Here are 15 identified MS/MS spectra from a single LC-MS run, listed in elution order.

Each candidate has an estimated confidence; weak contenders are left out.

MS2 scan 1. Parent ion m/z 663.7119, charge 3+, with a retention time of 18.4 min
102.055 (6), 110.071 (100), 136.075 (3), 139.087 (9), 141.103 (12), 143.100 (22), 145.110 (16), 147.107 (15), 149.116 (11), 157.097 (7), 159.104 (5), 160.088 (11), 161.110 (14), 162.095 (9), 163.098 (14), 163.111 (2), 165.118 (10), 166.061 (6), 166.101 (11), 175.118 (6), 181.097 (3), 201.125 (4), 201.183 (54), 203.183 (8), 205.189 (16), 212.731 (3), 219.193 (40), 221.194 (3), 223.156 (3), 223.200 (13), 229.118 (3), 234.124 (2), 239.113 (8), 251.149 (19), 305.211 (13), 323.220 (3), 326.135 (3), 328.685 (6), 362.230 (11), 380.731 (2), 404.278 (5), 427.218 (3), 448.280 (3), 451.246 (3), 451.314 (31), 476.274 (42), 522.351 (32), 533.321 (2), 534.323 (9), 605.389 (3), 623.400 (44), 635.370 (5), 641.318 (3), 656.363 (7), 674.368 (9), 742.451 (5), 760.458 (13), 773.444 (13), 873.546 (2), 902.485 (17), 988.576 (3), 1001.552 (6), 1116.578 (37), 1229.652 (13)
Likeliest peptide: [iTRAQ8plex]-GNPTVEVDLHTAK[iTRAQ8plex] (99%)
Bond coverage: 11 of 12
Neutral mass: 1988.114 Da
Peak identities:
ion	m/z
imm(H)	110.071
y3	623.400
b2	476.274
b8	1116.578
y2	522.351
y1	451.314
int LH	251.149
b6	902.485
cleaved tag	305.211
b5	773.444
b9	1229.652
y4	760.458
b1	362.230
b4	674.368
int HT	239.113
b4-H2O	656.363
b7	1001.552
imm(E)	102.055
y4-H2O	742.451
a2	448.280
int VE	229.118
y6	988.576
y3-H2O	605.389
int PTVE	427.218
y4²⁺	380.731
y5	873.546

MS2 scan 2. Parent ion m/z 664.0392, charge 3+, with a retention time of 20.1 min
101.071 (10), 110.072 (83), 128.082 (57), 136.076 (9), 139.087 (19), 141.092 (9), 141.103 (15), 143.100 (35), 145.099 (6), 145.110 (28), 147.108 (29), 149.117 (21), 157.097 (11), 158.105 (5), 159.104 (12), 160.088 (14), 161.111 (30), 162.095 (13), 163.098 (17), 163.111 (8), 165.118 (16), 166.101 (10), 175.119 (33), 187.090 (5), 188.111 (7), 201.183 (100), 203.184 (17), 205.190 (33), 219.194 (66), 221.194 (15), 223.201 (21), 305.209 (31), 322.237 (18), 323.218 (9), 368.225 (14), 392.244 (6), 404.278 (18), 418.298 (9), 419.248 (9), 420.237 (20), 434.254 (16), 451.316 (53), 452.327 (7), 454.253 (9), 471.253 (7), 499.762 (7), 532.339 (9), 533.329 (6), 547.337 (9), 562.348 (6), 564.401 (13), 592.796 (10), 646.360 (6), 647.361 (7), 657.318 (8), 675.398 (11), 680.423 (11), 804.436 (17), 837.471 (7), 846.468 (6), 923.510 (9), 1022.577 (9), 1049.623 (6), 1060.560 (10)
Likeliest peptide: [iTRAQ8plex]-ELQEHGADELLK[iTRAQ8plex] (99%)
Bond coverage: 10 of 11
Protein match: Arp2/3 complex 34 kDa subunit (A0A3Q1EFI1)
Position in protein: 66-77
Protein's organism: Acanthochromis polyacanthus
Neutral mass: 1989.096 Da
Peak identities:
ion	m/z
imm(H)	110.072
y1	451.316
cleaved tag	305.209
b4	804.436
b1	434.254
y2	564.401
b3	675.398
imm(Q)	101.071
b8²⁺	592.796
b2	547.337
b9²⁺	657.318
b6²⁺	499.762
b5²⁺	471.253
y7	1049.623

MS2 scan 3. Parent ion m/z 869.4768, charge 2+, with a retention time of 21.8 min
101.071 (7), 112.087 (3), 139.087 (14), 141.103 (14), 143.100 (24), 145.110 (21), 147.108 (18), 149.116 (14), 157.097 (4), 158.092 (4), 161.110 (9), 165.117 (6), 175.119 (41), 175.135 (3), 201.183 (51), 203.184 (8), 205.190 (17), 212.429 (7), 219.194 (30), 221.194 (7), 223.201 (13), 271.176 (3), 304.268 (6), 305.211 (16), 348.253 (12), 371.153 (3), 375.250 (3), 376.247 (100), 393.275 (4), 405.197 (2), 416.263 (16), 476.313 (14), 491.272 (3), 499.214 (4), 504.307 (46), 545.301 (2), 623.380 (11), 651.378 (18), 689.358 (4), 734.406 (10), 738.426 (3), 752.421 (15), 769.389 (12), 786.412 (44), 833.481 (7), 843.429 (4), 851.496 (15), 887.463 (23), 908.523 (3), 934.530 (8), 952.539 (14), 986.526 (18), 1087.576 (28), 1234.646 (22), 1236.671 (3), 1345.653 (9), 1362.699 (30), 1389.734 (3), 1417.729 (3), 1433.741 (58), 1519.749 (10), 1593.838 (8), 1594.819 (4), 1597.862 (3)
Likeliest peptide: [iTRAQ8plex]-AQFTVTPGSEQIR (99%)
Bond coverage: 10 of 12
Neutral mass: 1736.939 Da
Peak identities:
ion	m/z
b1	376.247
b11-NH3	1433.741
b2	504.307
y7	786.412
y1	175.119
y12	1362.699
y10	1087.576
y8	887.463
y11	1234.646
y9	986.526
b3	651.378
cleaved tag	305.211
y3	416.263
b4	752.421
b5	851.496
b6	952.539
a2	476.313
y7-NH3	769.389
a1	348.253
a3	623.380
b4-H2O	734.406
b6-H2O	934.530
b5-H2O	833.481
imm(Q)	101.071
y1-NH3	158.092
y6	689.358
int PGSEQ	499.214
imm(R-NH3)	112.087
y2-NH3	271.176
y4	545.301

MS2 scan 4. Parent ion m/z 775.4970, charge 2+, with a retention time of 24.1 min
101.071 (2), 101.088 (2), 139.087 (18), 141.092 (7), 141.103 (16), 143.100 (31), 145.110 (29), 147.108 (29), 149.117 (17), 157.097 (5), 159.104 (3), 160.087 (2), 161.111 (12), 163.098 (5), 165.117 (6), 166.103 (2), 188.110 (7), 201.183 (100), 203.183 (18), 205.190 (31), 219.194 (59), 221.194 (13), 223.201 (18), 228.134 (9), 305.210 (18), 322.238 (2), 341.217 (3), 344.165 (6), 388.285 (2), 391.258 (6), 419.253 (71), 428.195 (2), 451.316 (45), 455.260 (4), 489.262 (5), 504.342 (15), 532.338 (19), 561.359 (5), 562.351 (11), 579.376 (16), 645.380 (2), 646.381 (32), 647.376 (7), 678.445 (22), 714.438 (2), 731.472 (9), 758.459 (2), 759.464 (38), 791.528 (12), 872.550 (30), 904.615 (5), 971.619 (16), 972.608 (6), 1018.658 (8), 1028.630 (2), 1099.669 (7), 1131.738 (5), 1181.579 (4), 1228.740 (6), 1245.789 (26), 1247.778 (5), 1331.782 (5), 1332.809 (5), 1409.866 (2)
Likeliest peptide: [iTRAQ8plex]-NINLIVQK[iTRAQ8plex] (99%)
Bond coverage: 7 of 7
Neutral mass: 1548.979 Da
Peak identities:
ion	m/z
b1	419.253
y1	451.316
b4	759.464
b3	646.381
b5	872.550
y3	678.445
b2	532.338
cleaved tag	305.210
y2	579.376
b6	971.619
a2	504.342
y4	791.528
y2-NH3	562.351
a4	731.472
y6	1018.658
b7	1099.669
a1	391.258
y5	904.615
y7	1131.738
int INL	341.217
imm(Q)	101.071

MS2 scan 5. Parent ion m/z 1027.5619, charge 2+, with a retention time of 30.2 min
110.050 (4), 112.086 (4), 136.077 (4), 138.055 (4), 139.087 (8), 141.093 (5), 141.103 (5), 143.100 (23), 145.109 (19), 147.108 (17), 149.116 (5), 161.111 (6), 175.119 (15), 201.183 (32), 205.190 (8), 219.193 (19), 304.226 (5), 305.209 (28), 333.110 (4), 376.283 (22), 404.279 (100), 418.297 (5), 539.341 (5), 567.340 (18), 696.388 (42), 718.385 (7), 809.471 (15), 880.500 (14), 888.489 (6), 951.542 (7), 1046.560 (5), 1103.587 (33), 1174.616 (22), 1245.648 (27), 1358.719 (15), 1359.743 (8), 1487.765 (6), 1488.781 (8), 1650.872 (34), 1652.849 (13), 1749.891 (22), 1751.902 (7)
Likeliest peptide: [iTRAQ8plex]-VYELAAGGTAVGTGLNTR (99%)
Bond coverage: 10 of 17
Protein match: Fumarate hydratase, mitochondrial (FH, A0A3Q1FPX0)
Position in protein: 225-242
Protein's organism: Acanthochromis polyacanthus
Neutral mass: 2053.109 Da
Peak identities:
ion	m/z
b1	404.279
b3	696.388
y17	1650.872
y12	1103.587
cleaved tag	305.209
y14	1245.648
y13	1174.616
a1	376.283
b2	567.340
y15	1358.719
y1	175.119
b4	809.471
b5	880.500
y16 M+1	1488.781
b6	951.542
y7	718.385
y16	1487.765
y9	888.489
y11	1046.560
a2	539.341
imm(Y)	136.077
imm(R-NH3)	112.086

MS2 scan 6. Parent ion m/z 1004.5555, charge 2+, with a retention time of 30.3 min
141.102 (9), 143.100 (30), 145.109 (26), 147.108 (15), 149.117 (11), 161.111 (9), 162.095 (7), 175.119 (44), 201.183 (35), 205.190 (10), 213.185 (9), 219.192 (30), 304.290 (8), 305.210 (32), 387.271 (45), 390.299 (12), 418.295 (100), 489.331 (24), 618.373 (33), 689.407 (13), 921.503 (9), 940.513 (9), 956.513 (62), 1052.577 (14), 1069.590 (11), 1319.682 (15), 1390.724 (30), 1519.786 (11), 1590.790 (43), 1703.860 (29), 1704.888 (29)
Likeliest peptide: [iTRAQ8plex]-IAEASYLPTQQDVLR (99%)
Bond coverage: 8 of 14
Neutral mass: 2007.096 Da
Peak identities:
ion	m/z
b1	418.295
y8	956.513
y3	387.271
y1	175.119
y14	1590.790
b3	618.373
cleaved tag	305.210
y12	1390.724
b13-NH3	1703.860
b2	489.331
y11	1319.682
b7	1052.577
b4	689.407
a1	390.299
y13	1519.786
y9	1069.590
b6-H2O	921.503

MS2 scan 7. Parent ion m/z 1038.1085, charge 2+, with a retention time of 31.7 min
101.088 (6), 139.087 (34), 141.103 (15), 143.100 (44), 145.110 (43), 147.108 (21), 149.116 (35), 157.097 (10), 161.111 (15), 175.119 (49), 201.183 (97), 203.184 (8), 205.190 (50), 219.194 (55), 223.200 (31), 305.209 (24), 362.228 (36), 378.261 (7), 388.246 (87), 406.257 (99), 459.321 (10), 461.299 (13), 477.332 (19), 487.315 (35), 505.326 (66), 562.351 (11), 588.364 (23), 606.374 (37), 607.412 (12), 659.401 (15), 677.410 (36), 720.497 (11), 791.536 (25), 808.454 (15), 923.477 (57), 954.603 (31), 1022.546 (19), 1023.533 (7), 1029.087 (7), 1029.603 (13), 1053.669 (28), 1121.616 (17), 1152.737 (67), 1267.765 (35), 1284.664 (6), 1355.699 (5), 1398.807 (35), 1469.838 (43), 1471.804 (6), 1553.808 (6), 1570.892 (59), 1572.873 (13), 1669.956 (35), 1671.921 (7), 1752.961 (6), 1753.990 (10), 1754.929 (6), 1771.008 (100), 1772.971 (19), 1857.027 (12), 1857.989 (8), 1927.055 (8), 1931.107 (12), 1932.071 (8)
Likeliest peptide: [iTRAQ8plex]-TVTAMDVVYALK[iTRAQ8plex]R (99%)
Bond coverage: 12 of 12
Neutral mass: 2074.202 Da
Peak identities:
ion	m/z
b1	406.257
y7	1152.737
b2	505.326
y11	1570.892
b6	923.477
y1	175.119
y10	1469.838
b3	606.374
b4	677.410
y12	1669.956
y9	1398.807
b2-H2O	487.315
y8	1267.765
y5	954.603
y6	1053.669
y4	791.536
cleaved tag	305.209
b3-H2O	588.364
a2	477.332
b7	1022.546
b8	1121.616
b5	808.454
b4-H2O	659.401
parent-NH3²⁺	1029.603
y2	607.412
y3	720.497
a1	378.261
parent-H2O²⁺	1029.087
b9	1284.664
b10	1355.699

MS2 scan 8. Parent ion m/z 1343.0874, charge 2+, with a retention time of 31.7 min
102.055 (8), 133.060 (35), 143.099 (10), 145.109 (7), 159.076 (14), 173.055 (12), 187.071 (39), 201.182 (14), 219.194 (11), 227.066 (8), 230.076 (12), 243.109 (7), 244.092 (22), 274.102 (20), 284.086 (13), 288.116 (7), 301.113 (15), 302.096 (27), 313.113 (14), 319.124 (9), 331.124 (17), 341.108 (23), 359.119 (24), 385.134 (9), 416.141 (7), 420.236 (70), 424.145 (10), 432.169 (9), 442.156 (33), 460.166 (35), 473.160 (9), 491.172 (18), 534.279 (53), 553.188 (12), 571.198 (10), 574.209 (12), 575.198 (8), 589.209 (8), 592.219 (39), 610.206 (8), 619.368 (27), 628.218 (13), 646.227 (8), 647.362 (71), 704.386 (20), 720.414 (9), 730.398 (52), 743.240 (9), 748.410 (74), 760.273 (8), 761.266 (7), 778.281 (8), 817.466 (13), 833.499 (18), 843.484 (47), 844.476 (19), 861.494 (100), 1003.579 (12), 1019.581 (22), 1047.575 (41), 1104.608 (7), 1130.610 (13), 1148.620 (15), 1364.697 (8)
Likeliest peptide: [iTRAQ8plex]-DNLTLWTSENQGDEGETGDGEN (99%)
Bond coverage: 13 of 21
Protein match: Tyrosine 3-monooxygenase/tryptophan 5-monooxygenase activation protein beta (A0A3Q1EX48)
Position in protein: 223-244
Protein's organism: Acanthochromis polyacanthus
Neutral mass: 2684.160 Da
Peak identities:
ion	m/z
b5	861.494
b4	748.410
b3	647.362
b1	420.236
b2	534.279
b4-H2O	730.398
b5-H2O	843.484
b6	1047.575
y6	592.219
int EG	187.071
y1	133.060
y3-NH3	302.096
a3	619.368
int GDEG	359.119
y2-H2O	244.092
a6	1019.581
int TGD	274.102
b5-NH3	844.476
a5	833.499
y5	491.172
int SEN	331.124
y3-H2O	301.113
b7	1148.620
int SEN-H2O	313.113
int TG	159.076
b7-H2O	1130.610
int GD	173.055
y6-H2O	574.209
int GDG	230.076
y3	319.124
a4	720.414
int TSEN	432.169
y5-H2O	473.160
y8-H2O	760.273
b9	1364.697
y8	778.281
y6-NH3	575.198
imm(E)	102.055
int NQ	243.109
y4-H2O	416.141
int GET	288.116

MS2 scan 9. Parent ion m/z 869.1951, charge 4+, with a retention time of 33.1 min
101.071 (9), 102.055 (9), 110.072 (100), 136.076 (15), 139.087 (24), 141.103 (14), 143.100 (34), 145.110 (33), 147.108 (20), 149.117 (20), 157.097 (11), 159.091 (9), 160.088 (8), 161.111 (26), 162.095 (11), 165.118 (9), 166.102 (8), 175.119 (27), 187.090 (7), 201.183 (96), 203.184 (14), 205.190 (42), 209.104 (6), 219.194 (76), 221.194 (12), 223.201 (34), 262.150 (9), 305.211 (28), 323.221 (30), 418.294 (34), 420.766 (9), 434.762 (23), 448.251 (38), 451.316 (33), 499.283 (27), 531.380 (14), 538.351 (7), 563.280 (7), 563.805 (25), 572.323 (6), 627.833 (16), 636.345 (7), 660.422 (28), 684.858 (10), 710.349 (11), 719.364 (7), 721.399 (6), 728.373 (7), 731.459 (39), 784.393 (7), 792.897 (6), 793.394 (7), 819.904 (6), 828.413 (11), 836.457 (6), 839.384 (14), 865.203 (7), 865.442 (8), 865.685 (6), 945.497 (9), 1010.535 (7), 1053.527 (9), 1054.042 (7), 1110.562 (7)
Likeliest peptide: [iTRAQ8plex]-LLEAHEEQNSEAFTEAVK[iTRAQ8plex]EFDSVSR (99%)
Bond coverage: 20 of 24
Neutral mass: 3472.751 Da
Peak identities:
ion	m/z
imm(H)	110.072
b4	731.459
y4	448.251
b1	418.294
b3	660.422
cleaved tag	305.211
y1	175.119
b6²⁺	499.283
b7²⁺	563.805
b5²⁺	434.762
b8²⁺	627.833
y7	839.384
b2	531.380
b12²⁺	828.413
y6	710.349
b9²⁺	684.858
y14²⁺	945.497
y16²⁺	1053.527
imm(E)	102.055
y2	262.150
imm(Q)	101.071
b11²⁺ M+1	793.394
y17²⁺	1110.562
b10-H2O²⁺	719.364
b10²⁺	728.373
y8²⁺	636.345
y5	563.280
b11²⁺	792.897
y10²⁺	721.399
b12-NH3²⁺	819.904
int AH	209.104

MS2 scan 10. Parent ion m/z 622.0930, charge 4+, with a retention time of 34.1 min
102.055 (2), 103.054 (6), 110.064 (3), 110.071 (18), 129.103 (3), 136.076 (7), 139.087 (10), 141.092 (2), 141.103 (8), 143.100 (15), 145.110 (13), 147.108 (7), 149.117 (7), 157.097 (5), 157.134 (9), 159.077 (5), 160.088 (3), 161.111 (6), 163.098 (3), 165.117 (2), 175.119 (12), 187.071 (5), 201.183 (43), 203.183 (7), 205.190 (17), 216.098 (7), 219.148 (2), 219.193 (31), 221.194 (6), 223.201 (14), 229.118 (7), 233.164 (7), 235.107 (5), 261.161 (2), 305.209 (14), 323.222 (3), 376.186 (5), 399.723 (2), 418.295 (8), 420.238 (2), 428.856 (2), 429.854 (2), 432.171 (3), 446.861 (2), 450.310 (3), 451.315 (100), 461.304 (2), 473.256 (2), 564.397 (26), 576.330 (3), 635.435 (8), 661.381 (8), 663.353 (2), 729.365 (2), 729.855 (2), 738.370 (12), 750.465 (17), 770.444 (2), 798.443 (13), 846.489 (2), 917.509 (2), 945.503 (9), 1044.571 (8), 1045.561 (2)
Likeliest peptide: [iTRAQ8plex]-LNEHFVNTTDFLDAIK[iTRAQ8plex] (99%)
Bond coverage: 10 of 15
Protein match: Isocitrate dehydrogenase [NADP] (A0A3Q1G8R7)
Position in protein: 428-443
Protein's organism: Acanthochromis polyacanthus
Neutral mass: 2484.343 Da
Peak identities:
ion	m/z
y1	451.315
y2	564.397
imm(H)	110.071
y4	750.465
cleaved tag	305.209
b4	798.443
b10²⁺	738.370
b5	945.503
b3	661.381
b1	418.295
y3	635.435
b6	1044.571
int LD	229.118
int NT	216.098
int DFL	376.186
int DA	187.071
int DA-CO	159.077
int NTTD	432.171
a4	770.444
b5²⁺	473.256
a5	917.509
b10-H2O²⁺	729.365
b4²⁺	399.723
b10-NH3²⁺	729.855
imm(E)	102.055

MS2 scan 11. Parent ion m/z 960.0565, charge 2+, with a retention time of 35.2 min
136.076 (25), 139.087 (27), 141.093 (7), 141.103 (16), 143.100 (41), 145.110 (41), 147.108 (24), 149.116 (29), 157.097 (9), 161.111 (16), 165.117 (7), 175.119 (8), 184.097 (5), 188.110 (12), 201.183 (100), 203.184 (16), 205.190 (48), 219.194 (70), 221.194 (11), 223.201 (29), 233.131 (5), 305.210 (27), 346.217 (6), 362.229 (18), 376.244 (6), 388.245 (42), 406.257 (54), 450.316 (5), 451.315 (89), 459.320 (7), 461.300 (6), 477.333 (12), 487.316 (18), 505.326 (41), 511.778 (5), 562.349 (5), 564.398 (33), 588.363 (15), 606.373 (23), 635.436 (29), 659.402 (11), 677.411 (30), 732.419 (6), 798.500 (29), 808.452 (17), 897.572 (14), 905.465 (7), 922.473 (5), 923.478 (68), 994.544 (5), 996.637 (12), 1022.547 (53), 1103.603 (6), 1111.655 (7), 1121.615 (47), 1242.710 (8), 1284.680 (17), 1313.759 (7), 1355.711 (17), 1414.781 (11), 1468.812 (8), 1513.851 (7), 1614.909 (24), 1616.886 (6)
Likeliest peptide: [iTRAQ8plex]-TVTAMDVVYALK[iTRAQ8plex] (99%)
Bond coverage: 11 of 11
Neutral mass: 1918.098 Da
Peak identities:
ion	m/z
y1	451.315
b6	923.478
b1	406.257
b7	1022.547
b8	1121.615
b2	505.326
y2	564.398
b4	677.411
y4	798.500
y3	635.436
cleaved tag	305.210
imm(Y)	136.076
b3	606.373
b2-H2O	487.316
b9	1284.680
b5	808.452
b10	1355.711
b3-H2O	588.363
y5	897.572
a2	477.333
y6	996.637
y10	1414.781
b4-H2O	659.402
y8	1242.710
b11	1468.812
y7	1111.655
b6-H2O	905.465
y11	1513.851
b8-H2O	1103.603

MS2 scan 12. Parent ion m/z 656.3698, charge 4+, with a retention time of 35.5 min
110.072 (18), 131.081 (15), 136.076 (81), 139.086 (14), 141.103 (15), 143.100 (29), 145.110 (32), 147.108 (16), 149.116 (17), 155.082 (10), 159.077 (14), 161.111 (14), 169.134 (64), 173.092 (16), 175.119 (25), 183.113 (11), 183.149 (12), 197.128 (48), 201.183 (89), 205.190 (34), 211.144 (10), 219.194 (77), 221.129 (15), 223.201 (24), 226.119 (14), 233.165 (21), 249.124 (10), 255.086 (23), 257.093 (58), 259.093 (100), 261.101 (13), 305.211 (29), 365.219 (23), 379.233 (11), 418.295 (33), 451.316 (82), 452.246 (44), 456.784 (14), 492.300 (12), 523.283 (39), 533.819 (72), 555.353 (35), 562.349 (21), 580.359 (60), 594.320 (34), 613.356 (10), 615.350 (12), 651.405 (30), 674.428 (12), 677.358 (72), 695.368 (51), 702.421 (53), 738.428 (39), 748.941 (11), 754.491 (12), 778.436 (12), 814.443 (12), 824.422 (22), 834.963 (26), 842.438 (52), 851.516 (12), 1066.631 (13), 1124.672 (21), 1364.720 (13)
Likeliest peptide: [iTRAQ8plex]-M[Oxidation]AATFIGNSTAIQELFK[iTRAQ8plex]R (99%)
Bond coverage: 9 of 17
Neutral mass: 2621.450 Da
Peak identities:
ion	m/z
b4-H2O	677.358
b5	842.438
b4	695.368
b1	452.246
b2	523.283
b3	594.320
cleaved tag	305.211
y1	175.119
b5-H2O	824.422
y6	1124.672
a5	814.443
y3	754.491
b5-CH4SO	778.436
y10²⁺	748.941

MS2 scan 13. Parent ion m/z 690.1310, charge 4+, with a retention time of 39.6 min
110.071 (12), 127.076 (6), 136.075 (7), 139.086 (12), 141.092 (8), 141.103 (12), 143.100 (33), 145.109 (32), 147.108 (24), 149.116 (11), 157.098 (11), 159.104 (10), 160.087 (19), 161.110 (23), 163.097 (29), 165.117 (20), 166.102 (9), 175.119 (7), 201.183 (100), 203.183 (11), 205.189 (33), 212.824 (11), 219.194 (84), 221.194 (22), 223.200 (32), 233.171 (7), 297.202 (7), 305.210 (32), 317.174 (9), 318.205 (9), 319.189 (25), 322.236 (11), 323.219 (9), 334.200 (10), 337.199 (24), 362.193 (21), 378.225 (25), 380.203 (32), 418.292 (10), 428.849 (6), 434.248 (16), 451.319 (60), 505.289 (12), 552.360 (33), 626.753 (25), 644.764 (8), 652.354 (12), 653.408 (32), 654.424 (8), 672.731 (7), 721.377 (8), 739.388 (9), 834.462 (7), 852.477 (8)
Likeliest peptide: [iTRAQ8plex]-EAFSLFDK[iTRAQ8plex]DGDGTITTK[iTRAQ8plex] (99%)
Bond coverage: 8 of 16
Protein match: Calmodulin 1 (A0A3Q1G802)
Position in protein: 15-31
Protein's organism: Acanthochromis polyacanthus
Neutral mass: 2756.495 Da
Peak identities:
ion	m/z
y1	451.319
y2	552.360
y3	653.408
cleaved tag	305.210
b1	434.248
b2	505.289
b3	652.354
b4	739.388
y3-H2O²⁺	318.205
b4-H2O	721.377
b5	852.477
b5-H2O	834.462

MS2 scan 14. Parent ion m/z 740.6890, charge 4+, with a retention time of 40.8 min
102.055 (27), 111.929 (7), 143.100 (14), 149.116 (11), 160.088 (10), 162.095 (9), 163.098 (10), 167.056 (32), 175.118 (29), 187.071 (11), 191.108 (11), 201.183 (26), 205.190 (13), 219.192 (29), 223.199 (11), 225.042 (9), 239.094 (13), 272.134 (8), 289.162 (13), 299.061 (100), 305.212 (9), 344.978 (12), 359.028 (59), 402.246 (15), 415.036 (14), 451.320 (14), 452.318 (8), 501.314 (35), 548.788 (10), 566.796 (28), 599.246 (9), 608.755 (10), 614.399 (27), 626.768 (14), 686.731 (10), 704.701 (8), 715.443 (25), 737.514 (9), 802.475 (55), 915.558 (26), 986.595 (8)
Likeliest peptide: [iTRAQ8plex]-K[iTRAQ8plex]PLVIVAEDVDGEALSTLVLNR (90%)
Bond coverage: 10 of 21
Neutral mass: 2958.727 Da
Peak identities:
ion	m/z
y7	802.475
y4	501.314
y1	175.118
imm(E)	102.055
y5	614.399
y8	915.558
y6	715.443
y3	402.246
y2	289.162
b1	737.514
cleaved tag	305.212
y9	986.595
y2-NH3	272.134

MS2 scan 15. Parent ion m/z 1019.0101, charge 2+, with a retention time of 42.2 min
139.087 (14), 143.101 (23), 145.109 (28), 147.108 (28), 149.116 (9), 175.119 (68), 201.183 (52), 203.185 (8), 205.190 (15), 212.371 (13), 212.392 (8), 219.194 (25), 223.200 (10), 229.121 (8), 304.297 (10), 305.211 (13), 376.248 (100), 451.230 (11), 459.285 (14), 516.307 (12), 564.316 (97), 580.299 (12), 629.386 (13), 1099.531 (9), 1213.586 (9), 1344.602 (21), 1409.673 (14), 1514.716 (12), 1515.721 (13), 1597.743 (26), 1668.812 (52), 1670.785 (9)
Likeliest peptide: [iTRAQ8plex]-AM[Oxidation]GIMNSFVSDIFER (99%)
Bond coverage: 9 of 14
Neutral mass: 2036.006 Da
Peak identities:
ion	m/z
b1	376.248
y4	564.316
y1	175.119
y11	1344.602
b2-CH4SO	459.285
y13 M+1	1515.721
b4-CH4SO	629.386
cleaved tag	305.211
b3-CH4SO	516.307
y13	1514.716
b3	580.299
y3	451.230
y9	1099.531
y10	1213.586

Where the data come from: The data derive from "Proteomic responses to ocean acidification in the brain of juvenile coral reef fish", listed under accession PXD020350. Species: Acanthochromis polyacanthus. Sample conditions: material: whole brain; time: juvenile, 5 weeks old; extract: protein, tryptic peptides, SCX fractionated; mixed channels: control and elevated CO2 (short-term, long-term, inter-generational) for sensitive and tolerant parental phenotypes. The peptides come from proteins digested with trypsin. Mass spectrometer: Q Exactive HF.